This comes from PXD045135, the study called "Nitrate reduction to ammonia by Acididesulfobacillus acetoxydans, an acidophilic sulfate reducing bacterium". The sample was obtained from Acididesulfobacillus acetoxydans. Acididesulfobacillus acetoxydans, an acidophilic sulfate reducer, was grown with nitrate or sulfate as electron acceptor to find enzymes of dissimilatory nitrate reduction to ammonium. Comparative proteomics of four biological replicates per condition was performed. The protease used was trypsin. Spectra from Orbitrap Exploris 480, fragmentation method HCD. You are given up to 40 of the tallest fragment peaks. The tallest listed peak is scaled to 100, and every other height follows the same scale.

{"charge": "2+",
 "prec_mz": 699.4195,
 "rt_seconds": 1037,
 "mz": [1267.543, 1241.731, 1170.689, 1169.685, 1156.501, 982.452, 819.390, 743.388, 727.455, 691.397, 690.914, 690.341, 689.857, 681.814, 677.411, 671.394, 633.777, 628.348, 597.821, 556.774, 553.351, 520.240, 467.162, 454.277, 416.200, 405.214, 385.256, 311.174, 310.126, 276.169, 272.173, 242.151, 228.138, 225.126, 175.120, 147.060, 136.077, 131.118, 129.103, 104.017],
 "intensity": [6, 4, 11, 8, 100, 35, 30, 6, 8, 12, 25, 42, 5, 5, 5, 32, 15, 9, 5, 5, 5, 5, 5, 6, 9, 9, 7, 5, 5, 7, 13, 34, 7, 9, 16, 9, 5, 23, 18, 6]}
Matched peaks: y7 (671.394), parent-NH3++ (690.914), y1 (175.120), b7 (727.455), y13 (1241.731)
What it could be:
  RLGIVTSPSGAALR (confidence 0.60)
Measured neutral mass: 1396.824 Da